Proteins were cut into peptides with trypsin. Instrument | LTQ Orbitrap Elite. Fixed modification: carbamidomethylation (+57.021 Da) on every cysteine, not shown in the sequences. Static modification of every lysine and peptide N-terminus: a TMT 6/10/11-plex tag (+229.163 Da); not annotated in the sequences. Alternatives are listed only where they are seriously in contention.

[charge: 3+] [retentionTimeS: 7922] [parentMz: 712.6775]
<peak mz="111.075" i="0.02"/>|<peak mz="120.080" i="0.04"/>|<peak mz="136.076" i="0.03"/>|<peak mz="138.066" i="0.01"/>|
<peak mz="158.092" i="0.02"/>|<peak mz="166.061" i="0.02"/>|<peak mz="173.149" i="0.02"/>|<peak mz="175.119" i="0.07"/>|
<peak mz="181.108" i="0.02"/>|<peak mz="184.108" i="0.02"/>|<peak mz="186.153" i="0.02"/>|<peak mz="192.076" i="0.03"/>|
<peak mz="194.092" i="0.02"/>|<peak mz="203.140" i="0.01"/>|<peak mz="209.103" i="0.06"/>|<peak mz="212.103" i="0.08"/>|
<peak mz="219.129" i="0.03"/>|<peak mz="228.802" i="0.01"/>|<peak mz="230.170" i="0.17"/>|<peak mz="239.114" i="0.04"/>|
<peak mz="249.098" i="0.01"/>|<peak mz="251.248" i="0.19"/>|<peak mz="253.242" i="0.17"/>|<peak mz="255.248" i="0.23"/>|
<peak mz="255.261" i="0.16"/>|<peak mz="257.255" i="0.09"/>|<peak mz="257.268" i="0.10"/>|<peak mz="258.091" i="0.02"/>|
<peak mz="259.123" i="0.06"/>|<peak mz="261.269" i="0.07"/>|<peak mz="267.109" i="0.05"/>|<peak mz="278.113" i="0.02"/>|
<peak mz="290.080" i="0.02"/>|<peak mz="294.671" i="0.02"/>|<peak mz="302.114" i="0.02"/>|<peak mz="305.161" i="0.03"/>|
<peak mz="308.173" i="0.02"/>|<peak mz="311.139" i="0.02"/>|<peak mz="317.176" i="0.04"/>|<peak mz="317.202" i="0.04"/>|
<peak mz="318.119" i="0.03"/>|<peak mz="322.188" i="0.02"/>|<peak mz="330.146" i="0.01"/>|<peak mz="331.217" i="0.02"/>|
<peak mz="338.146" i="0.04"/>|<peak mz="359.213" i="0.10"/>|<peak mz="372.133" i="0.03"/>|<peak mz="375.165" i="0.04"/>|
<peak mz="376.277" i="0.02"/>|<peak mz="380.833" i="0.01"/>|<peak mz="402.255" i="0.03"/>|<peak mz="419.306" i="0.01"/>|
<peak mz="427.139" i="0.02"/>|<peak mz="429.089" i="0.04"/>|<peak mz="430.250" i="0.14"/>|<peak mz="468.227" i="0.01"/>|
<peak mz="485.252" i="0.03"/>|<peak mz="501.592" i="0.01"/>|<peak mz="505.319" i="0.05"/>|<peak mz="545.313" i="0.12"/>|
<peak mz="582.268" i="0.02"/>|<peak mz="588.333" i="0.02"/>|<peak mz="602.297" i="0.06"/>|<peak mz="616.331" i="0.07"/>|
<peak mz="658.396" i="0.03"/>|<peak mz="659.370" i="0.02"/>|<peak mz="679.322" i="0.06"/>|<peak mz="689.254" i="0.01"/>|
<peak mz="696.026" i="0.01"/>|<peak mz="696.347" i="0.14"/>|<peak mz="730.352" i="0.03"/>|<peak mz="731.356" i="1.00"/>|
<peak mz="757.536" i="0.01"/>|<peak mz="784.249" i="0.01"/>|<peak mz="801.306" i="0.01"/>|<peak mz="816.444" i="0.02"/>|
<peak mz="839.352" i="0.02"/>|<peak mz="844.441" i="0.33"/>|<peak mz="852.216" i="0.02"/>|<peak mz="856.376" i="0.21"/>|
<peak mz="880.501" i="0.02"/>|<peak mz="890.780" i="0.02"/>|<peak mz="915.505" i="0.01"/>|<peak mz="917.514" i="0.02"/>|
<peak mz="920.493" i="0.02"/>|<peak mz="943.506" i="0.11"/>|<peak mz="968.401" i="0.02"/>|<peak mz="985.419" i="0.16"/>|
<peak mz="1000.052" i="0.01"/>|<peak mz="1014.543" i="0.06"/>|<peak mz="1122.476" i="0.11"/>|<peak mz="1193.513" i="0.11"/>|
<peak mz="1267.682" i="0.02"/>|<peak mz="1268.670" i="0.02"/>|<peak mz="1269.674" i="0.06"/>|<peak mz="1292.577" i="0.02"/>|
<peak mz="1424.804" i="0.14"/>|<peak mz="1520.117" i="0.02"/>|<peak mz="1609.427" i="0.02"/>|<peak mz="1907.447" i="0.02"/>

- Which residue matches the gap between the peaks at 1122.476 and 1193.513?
  The residue matching the gap of 71.037 is alanine (A), residue mass 71.037.

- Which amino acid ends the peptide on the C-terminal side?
  That is arginine (R).

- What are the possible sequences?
  EAWDLVAHECPNYFR (prob. 99%)

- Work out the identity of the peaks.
  - 175.119: y1 +R
- 322.188: y2 +F
- 485.252: y3 +Y
- 696.347: y5 +PN
- 856.376: y6 +C
- 985.419: y7 +E
- 1122.476: y8 +H
- 1193.513: y9 +A
- 1292.577: y10 +V
- 359.213: b1 +E
- 430.250: b2 +A
- 616.331: b3 +W
- 731.356: b4 +D
- 844.441: b5 +L
- 943.506: b6 +V
- 1014.543: b7 +A
- 158.092: y1-NH3
- 305.161: y2-NH3
- 468.227: y3-NH3
- 582.268: y4-NH3
- 679.322: y5-NH3
- 839.352: y6-NH3
- 968.401: y7-NH3
- 331.217: a1
- 402.255: a2
- 588.333: a3
- 816.444: a5
- 181.108: int(AH-CO)
- 184.108: int(PN-CO)
- 209.103: int(AH)
- 212.103: int(PN)
- 239.114: int(HE-CO)
- 249.098: int(HE-H2O)
- 258.091: int(CP)
- 267.109: int(HE)
- 278.113: int(NY)
- 290.080: int(EC)
- 302.114: int(WD)
- 308.173: int(VAH)
- 311.139: int(YF)
- 338.146: int(AHE)
- 372.133: int(CPN)
- 375.165: int(PNY)
- 427.139: int(HEC)
- 120.080: imm. F
- 136.076: imm. Y
- 230.170: cleaved tag

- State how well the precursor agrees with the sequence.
  Using the theoretical m/z of 712.6772, one obtains an error of +0.4 ppm.

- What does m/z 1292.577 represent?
  The peak at m/z 1292.577 is the ion y10, which here means the last 10 residues (VAHECPNYFR), charge 1+.

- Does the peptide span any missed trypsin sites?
  The peptide contains none.

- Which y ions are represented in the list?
  y1, y2, y3, y5, y6, y7, y8, y9 and y10.